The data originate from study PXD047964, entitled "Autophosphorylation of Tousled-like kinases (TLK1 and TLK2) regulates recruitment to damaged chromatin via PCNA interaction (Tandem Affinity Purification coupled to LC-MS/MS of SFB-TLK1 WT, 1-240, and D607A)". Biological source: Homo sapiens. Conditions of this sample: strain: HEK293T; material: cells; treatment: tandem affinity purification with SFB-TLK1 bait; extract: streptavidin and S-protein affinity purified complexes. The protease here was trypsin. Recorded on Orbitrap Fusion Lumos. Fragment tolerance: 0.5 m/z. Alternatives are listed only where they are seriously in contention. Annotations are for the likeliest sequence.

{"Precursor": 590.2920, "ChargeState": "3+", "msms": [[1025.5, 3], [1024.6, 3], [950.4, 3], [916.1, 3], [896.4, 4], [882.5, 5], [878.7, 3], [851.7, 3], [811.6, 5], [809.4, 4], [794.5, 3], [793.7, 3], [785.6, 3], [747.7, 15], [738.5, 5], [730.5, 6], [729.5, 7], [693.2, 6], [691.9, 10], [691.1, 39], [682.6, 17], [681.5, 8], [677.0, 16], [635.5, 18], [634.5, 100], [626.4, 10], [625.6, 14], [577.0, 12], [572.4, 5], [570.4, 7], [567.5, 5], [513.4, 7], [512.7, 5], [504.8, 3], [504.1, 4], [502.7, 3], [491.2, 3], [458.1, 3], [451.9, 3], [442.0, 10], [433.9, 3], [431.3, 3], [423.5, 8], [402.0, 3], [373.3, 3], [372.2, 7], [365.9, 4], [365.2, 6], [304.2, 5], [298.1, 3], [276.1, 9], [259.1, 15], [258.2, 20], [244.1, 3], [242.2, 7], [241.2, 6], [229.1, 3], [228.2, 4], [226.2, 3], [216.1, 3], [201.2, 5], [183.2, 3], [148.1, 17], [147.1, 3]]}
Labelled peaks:
148.1	y1
276.1	y2
226.2	b2
809.4	b7
896.4	b8
1024.6	b9
577.0	b10^2
634.5	b11^2
691.1	b12^2
747.7	b13^2
258.2	y2-H2O
372.2	y3-NH3
625.6	b11-H2O^2
Best candidate: KPFGHNQSQQDILQE
Confidence in the match: high
Also possible: none
PTMs: none | Chemical formula: C76H117N23O26 | Calculated mass: 1767.8540 Da | Matched intensity: 47% | Cleavages seen: 9 of 14 | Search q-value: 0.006 | Order not shown by the fragments: K1-P2, F3-Q7